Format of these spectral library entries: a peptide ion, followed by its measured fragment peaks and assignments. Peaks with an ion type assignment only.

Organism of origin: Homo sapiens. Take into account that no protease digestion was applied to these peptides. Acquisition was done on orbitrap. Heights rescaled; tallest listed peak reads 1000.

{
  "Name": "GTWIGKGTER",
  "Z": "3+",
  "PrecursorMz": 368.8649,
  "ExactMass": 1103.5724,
  "data": [[84.0455, 66, "immonium E-H2O"], [84.0816, 100, "immonium K-NH3"], [86.0973, 267, "immonium L/I"], [112.0874, 37, "immonium R-NH3"], [159.0767, 148, "b2"], [159.0918, 367, "immonium W"], [175.1197, 184, "y1"], [186.1240, 79, "int(GK)"], [295.6670, 58, "y5 2+"], [327.1456, 65, "b3-H2O"], [405.2089, 36, "y3"], [444.2211, 34, "y4-H2O"], [462.2310, 397, "y4"], [465.2463, 51, "y8-NH3 2+"], [590.3253, 57, "y5"], [630.3244, 35, "y6-NH3"], [647.3481, 1000, "y6"], [760.4325, 507, "y7"], [929.4857, 215, "y8-NH3"], [946.5123, 171, "y8"]]
}
Match confidence: 99%

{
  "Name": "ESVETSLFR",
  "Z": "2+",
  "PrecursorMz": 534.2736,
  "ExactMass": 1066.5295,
  "data": [[74.0609, 26, "immonium T"], [84.0452, 97, "immonium E-H2O"], [86.0974, 172, "immonium L/I"], [102.0556, 265, "a1"], [120.0814, 246, "immonium F"], [159.1130, 81, "int(SV-CO)"], [173.1291, 18, "int(SL-CO)"], [175.1195, 203, "y1"], [187.1084, 68, "int(SV)"], [189.0876, 123, "a2"], [199.0717, 229, "b2-H2O"], [201.1230, 106, "int(SL)"], [217.0829, 115, "b2"], [229.1188, 130, "int(VE)"], [298.1402, 173, "b3-H2O"], [305.1601, 54, "y2-NH3"], [316.1511, 23, "b3"], [322.1878, 189, "y2"], [330.1656, 16, "int(VET)"], [427.1863, 21, "b4-H2O"], [435.2723, 135, "y3"], [522.3040, 454, "y4"], [623.3528, 1000, "y5"], [734.3848, 387, "y6-H2O"], [752.3944, 997, "y6"], [833.4458, 15, "y7-H2O"], [851.4630, 287, "y7"], [938.4963, 36, "y8"]]
}
Match confidence: 99%